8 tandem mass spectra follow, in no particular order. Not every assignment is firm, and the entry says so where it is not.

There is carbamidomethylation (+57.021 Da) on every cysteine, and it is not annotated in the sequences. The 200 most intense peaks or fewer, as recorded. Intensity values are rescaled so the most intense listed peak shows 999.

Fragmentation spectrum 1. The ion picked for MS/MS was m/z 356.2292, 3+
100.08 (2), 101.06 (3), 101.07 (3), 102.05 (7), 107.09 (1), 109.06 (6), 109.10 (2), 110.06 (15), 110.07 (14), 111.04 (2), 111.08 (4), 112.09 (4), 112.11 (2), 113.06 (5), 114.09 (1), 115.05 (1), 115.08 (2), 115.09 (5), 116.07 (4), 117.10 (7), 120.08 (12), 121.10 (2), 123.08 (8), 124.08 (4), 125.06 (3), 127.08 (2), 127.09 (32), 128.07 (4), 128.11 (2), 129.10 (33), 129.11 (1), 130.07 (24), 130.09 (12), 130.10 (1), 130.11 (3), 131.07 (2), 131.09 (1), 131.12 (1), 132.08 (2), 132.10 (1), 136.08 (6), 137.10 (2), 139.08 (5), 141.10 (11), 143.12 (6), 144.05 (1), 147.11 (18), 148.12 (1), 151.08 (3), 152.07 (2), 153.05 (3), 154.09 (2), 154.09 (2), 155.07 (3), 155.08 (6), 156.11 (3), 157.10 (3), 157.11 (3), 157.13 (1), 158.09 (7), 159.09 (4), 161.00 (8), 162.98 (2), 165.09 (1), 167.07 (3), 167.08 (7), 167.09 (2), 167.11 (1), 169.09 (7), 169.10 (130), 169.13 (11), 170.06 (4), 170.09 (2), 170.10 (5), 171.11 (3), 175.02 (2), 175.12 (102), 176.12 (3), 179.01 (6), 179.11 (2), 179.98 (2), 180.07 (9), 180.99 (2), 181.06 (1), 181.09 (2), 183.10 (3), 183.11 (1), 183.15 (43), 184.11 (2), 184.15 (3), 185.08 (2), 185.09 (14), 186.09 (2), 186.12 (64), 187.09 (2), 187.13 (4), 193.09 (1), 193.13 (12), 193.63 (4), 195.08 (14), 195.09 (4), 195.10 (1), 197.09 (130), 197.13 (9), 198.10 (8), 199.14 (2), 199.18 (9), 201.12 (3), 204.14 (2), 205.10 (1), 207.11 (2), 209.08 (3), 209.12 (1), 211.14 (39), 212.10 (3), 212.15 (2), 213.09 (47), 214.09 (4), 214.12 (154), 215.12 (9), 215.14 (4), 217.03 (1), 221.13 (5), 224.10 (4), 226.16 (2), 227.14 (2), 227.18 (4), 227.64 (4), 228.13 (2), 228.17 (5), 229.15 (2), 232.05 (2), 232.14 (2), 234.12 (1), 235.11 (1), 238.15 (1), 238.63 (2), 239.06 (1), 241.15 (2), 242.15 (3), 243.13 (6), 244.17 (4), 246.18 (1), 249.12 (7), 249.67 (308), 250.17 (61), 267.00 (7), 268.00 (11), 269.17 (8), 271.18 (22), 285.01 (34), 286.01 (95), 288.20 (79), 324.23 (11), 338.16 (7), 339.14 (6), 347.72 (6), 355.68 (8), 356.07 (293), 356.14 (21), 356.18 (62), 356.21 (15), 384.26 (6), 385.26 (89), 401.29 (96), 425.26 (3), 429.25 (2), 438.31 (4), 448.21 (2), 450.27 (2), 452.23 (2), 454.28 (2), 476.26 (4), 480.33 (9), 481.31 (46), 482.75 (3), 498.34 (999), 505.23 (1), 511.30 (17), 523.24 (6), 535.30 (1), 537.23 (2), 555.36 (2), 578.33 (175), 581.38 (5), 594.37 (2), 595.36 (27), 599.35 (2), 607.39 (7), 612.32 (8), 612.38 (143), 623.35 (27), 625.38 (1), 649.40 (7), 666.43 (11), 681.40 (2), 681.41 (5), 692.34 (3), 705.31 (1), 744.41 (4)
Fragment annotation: none
Candidate sequences: no peptide assigned

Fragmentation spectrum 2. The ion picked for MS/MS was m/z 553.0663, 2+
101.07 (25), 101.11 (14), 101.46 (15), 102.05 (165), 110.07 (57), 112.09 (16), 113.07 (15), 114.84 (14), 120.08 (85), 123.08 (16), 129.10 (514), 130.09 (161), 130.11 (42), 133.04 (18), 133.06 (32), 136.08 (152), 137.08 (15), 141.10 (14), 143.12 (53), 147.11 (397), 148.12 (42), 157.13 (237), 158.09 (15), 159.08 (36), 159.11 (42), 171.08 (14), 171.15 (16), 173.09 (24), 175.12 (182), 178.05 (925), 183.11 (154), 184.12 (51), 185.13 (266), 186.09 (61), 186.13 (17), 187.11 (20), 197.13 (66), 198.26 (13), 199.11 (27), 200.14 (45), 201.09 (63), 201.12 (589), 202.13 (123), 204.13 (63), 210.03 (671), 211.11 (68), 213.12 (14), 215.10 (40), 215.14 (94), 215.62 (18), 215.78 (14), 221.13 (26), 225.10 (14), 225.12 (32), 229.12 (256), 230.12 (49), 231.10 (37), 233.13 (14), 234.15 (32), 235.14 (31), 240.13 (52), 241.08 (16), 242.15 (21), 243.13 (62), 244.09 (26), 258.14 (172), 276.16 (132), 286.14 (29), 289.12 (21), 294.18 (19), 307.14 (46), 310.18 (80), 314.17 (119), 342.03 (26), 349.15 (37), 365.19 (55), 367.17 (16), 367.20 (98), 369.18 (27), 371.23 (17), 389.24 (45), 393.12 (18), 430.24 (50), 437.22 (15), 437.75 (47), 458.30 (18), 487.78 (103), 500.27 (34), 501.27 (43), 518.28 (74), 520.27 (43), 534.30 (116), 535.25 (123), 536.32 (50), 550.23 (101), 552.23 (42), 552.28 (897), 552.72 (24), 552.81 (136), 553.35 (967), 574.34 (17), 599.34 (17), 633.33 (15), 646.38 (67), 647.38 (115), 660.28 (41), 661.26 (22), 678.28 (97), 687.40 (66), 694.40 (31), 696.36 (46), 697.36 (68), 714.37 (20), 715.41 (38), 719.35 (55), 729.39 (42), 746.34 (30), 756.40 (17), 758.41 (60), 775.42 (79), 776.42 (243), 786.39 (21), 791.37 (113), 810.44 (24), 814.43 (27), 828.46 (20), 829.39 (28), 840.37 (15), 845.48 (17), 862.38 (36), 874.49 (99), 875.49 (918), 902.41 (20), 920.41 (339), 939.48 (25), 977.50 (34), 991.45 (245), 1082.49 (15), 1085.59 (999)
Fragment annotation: none
Candidate sequences: unassigned

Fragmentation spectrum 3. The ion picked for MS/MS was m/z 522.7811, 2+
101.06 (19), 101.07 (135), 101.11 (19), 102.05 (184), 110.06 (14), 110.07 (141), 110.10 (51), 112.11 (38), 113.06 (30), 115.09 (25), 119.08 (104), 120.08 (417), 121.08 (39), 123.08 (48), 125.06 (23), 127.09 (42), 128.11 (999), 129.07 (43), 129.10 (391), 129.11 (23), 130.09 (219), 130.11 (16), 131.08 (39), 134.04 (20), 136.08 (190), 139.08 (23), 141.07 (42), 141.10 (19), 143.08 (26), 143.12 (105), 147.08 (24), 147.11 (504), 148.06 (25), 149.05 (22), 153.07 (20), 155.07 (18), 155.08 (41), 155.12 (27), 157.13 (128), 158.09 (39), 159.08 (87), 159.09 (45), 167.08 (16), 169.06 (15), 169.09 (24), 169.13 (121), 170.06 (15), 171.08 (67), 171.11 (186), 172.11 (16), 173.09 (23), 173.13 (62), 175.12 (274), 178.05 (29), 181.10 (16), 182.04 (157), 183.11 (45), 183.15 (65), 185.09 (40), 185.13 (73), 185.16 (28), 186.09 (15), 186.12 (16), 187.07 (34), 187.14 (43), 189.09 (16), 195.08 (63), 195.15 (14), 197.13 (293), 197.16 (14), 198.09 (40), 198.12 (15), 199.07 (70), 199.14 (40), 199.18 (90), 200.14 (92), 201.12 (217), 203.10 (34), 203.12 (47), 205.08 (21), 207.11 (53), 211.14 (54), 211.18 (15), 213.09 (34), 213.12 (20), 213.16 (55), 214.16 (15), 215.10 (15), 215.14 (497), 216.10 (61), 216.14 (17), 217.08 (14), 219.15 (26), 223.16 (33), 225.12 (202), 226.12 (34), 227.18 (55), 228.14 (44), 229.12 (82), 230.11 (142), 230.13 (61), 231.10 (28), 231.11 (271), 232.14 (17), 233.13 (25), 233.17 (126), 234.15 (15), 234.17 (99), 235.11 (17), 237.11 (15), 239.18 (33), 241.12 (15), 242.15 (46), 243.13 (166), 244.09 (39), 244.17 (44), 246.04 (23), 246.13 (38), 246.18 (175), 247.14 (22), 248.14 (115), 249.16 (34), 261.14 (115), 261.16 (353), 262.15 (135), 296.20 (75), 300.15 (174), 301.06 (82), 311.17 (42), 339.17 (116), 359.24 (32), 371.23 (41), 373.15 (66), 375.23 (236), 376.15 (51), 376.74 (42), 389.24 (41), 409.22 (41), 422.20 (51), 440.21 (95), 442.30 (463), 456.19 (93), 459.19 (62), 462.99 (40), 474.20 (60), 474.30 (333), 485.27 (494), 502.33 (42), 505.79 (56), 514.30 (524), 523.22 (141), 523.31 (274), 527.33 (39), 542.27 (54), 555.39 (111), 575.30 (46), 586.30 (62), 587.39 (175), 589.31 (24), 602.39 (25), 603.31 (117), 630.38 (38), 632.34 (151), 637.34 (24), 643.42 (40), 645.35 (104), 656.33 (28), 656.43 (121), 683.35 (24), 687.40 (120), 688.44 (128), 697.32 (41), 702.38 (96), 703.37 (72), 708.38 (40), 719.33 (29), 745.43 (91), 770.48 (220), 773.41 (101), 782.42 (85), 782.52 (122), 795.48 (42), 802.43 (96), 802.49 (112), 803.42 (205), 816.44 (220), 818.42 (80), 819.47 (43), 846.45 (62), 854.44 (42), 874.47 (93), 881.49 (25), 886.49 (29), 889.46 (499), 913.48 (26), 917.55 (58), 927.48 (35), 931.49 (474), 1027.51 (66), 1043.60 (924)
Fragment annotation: Imm-Q (101.07), Imm-K (101.11), Imm-E (102.05), y1-H2O (129.10), y1-NH3 (130.09), y1-H2O+i (130.11), y1 (147.11), a2 (201.12), b2 (229.12), b3 (300.15), y3-H2O (371.23), y3 (389.24), y4 (502.33), y5 (630.38), b6 (656.33), y7 (816.44)
Candidate sequences: {"LDADQLLEK": "unlikely", "EVAEVQELK": "unlikely", "ELGNLELEK": "unlikely"}
The evidence is split between these peptides.

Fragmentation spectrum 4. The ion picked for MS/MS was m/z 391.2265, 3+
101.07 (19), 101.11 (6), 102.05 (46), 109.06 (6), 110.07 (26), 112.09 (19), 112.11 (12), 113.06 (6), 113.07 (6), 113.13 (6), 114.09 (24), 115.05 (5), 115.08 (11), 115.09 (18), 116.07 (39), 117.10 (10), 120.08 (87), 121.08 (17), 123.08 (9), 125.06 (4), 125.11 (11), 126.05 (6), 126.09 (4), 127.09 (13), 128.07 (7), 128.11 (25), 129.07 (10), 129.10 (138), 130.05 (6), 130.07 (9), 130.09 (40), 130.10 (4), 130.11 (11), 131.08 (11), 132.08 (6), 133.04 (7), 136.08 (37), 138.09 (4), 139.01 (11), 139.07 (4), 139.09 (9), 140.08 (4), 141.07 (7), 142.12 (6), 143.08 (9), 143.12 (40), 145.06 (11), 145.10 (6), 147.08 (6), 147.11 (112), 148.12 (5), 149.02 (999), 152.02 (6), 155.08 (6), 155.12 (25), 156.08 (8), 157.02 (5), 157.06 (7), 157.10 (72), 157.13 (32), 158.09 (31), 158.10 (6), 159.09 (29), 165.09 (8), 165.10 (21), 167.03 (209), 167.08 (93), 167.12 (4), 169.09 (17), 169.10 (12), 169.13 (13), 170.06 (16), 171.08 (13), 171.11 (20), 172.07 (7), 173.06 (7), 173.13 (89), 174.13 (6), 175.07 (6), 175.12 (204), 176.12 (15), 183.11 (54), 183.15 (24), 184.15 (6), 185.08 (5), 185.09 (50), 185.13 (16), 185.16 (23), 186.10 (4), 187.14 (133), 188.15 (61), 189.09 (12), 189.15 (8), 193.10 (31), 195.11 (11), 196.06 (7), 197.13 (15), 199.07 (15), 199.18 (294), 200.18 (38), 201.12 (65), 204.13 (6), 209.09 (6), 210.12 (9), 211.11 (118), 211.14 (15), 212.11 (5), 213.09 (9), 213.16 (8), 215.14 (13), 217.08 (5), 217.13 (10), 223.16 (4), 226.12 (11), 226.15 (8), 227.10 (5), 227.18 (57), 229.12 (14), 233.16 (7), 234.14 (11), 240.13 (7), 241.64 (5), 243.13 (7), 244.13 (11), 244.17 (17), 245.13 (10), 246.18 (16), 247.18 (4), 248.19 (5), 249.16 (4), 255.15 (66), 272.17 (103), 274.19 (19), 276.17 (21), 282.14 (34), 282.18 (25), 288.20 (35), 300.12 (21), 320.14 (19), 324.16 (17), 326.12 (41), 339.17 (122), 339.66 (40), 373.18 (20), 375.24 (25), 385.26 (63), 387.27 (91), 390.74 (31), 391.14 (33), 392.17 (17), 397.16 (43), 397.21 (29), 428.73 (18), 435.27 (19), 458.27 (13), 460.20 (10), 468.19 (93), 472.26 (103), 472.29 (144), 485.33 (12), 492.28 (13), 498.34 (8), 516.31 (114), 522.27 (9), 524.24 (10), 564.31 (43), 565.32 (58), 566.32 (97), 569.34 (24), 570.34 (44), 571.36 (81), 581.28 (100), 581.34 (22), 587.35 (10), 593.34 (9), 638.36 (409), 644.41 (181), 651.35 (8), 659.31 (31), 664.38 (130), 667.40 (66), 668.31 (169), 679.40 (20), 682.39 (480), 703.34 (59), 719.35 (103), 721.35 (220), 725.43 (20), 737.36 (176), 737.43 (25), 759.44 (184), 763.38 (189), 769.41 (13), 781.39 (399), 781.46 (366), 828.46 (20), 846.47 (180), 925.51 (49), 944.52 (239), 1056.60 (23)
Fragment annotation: Imm-Q (101.07), a1 (101.11), Imm-R-NH3 (112.09), b2(2+) (129.10), y1-NH3 (158.09), y1 (175.12), y1+i (176.12), y5-H2O(2+) (276.17), y2 (288.20), b3 (385.26), y4 (472.29), y5 (569.34)
Candidate sequences: {"KKQM[+15.9949]APSPLR": "possible"}

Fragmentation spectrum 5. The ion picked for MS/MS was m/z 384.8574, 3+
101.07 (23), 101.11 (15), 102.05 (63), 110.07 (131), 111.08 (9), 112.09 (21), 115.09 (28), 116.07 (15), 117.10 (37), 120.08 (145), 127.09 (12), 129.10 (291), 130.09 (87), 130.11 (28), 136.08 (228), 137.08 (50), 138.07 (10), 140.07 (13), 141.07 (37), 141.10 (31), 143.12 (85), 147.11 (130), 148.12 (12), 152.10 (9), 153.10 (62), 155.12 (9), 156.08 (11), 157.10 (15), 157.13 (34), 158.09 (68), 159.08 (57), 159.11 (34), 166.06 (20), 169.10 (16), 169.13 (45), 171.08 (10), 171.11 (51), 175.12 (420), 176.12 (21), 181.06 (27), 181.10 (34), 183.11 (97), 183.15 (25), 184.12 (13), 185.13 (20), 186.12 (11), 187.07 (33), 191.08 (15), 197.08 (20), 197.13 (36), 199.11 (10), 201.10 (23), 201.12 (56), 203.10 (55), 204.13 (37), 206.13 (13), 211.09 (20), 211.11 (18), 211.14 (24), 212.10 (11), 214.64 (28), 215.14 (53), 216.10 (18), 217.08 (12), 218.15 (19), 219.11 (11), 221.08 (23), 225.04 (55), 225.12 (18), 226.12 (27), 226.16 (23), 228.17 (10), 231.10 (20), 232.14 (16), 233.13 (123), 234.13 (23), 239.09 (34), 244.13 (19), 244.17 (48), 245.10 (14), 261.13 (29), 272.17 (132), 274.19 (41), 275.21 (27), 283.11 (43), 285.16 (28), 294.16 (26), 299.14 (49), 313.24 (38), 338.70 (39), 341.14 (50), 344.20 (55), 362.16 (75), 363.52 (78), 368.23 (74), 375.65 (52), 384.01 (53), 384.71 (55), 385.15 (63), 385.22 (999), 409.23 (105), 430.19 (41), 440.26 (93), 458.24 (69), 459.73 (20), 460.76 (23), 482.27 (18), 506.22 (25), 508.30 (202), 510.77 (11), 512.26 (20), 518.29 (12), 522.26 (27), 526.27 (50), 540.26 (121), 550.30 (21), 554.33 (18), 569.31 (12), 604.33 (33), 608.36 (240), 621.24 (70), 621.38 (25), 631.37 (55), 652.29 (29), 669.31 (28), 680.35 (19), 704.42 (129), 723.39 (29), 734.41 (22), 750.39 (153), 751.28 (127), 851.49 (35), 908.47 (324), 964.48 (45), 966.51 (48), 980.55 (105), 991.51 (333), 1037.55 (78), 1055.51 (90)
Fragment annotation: none
Candidate sequences: unassigned

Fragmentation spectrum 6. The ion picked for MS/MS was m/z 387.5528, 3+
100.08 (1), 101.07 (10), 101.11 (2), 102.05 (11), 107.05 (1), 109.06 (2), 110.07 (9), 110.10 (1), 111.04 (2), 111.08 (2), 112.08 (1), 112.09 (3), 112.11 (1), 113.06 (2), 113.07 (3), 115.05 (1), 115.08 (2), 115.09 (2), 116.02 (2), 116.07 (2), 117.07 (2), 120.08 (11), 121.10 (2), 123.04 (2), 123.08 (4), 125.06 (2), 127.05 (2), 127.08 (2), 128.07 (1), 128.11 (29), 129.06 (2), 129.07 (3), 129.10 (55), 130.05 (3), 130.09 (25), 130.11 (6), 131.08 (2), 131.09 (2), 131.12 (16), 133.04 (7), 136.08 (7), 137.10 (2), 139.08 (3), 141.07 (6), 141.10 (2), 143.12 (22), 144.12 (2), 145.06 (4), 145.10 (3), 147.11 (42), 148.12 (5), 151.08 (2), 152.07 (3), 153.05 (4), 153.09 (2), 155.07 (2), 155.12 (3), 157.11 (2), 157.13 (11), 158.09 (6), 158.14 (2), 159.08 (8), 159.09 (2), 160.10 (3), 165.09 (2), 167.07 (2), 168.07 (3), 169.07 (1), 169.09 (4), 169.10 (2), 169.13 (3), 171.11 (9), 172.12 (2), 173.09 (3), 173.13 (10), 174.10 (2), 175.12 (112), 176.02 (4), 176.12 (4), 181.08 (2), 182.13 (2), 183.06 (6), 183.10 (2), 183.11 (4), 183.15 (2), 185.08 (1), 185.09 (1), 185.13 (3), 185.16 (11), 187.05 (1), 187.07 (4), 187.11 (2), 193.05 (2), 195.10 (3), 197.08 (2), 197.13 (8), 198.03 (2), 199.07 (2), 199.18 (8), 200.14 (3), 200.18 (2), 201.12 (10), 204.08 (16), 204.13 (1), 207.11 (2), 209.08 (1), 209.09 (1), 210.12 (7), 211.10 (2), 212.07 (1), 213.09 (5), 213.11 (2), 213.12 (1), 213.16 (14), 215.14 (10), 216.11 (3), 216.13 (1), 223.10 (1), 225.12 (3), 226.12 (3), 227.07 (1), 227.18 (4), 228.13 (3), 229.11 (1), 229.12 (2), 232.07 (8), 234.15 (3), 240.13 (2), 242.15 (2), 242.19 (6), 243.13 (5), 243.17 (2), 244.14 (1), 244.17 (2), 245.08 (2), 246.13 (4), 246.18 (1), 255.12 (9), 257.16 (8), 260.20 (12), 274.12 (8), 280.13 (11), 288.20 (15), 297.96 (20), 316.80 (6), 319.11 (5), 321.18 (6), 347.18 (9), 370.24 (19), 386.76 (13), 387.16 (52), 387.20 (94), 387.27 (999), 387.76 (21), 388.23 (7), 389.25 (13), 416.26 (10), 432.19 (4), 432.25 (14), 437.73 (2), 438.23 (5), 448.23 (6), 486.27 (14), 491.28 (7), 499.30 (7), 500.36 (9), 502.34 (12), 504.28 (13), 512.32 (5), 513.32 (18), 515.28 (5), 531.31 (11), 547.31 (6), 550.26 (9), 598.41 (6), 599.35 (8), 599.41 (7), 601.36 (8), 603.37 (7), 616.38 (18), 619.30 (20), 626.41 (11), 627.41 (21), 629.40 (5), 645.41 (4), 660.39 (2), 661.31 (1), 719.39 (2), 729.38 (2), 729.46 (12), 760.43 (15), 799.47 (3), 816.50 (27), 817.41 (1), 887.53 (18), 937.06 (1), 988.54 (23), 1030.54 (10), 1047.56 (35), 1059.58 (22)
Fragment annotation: Imm-K (101.11), y1-H2O (129.10), y1-NH3 (130.09), y1-H2O+i (130.11), y1-NH3+i (131.09), Imm-C(cam) (133.04), y1 (147.11), y1+i (148.12), a2 (246.13), b2 (274.12), internal CAS (319.11), y3 (389.25), b4 (432.19), y4 (502.34), y9-H2O(2+) (515.28), y5-NH3 (599.35), y5 (616.38), y6 (729.46), y7-NH3 (799.47), y7 (816.50), y8 (887.53), y9-NH3 (1030.54), y9 (1047.56)
Candidate sequences: {"LCASLNINKK": "confident"}

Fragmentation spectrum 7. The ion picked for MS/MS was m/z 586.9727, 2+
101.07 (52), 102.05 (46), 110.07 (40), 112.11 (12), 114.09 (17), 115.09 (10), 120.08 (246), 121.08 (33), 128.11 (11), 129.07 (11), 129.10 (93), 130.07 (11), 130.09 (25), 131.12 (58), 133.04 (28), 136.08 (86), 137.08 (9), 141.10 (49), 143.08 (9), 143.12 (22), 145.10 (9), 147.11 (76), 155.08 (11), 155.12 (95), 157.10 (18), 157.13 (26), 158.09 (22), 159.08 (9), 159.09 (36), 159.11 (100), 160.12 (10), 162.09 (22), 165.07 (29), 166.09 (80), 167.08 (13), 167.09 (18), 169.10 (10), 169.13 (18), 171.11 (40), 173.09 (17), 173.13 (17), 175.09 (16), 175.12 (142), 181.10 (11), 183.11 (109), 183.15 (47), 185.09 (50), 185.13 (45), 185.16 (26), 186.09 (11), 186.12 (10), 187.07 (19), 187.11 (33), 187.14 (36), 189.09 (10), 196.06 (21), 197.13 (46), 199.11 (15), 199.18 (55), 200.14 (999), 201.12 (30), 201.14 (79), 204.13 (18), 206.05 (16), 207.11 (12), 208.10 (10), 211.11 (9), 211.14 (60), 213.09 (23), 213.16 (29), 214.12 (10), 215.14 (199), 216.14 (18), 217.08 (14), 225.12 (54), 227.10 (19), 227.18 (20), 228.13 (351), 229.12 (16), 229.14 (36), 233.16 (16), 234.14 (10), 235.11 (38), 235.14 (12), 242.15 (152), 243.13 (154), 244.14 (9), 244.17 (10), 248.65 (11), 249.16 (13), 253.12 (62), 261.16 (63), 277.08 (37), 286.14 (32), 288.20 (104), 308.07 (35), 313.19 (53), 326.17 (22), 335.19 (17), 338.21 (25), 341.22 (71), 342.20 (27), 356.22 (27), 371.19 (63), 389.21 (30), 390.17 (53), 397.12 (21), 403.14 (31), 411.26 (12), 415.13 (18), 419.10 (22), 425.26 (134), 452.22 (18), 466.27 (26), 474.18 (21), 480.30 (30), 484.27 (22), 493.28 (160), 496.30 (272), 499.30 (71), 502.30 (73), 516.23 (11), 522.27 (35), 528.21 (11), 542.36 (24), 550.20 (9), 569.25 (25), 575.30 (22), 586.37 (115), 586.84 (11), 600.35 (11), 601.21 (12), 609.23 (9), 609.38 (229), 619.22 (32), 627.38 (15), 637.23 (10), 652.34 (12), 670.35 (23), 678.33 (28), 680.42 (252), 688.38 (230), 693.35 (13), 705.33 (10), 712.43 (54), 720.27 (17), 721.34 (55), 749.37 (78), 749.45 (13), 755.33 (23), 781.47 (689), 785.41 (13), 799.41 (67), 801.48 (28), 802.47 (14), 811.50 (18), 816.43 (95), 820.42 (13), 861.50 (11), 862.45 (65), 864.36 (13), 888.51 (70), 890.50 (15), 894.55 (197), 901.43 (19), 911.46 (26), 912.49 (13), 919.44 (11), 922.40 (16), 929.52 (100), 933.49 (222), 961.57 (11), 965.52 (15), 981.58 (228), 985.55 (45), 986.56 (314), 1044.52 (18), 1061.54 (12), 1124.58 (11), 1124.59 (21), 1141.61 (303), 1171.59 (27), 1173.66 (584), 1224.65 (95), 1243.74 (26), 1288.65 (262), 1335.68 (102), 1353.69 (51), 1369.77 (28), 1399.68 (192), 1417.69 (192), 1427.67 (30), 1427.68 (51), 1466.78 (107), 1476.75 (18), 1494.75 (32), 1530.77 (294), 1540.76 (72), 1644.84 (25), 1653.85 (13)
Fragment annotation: none
Candidate sequences: no confident match

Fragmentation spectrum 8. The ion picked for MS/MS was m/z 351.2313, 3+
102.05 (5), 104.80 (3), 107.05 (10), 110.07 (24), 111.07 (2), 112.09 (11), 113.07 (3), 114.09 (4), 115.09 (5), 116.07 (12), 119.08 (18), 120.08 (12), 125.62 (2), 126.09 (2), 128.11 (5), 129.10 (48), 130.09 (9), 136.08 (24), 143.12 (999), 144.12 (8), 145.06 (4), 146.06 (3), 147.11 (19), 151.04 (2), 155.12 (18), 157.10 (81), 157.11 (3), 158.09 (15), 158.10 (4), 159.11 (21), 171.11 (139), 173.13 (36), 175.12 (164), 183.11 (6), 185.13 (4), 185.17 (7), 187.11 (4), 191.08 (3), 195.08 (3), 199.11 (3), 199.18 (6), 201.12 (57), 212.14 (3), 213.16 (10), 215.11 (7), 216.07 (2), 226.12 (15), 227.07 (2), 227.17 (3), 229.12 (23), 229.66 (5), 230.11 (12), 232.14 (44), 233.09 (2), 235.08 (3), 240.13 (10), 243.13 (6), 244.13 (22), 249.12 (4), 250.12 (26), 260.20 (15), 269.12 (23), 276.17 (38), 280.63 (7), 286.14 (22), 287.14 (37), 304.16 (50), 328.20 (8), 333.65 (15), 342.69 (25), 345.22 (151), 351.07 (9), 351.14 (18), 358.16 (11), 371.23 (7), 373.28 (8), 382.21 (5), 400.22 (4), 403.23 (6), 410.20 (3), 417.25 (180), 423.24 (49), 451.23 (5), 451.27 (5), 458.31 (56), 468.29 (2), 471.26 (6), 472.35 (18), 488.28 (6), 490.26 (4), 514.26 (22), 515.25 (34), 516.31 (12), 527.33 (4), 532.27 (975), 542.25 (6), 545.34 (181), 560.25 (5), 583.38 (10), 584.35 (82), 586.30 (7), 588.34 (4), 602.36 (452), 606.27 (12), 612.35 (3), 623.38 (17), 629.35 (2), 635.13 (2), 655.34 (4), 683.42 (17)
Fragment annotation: none
Candidate sequences: none found

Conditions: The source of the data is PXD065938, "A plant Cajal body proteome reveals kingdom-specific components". Derived from Nicotiana benthamiana. Cleavage enzyme: trypsin. Multiply charged fragments may be listed at their singly charged m/z, since the data were charge-deconvoluted.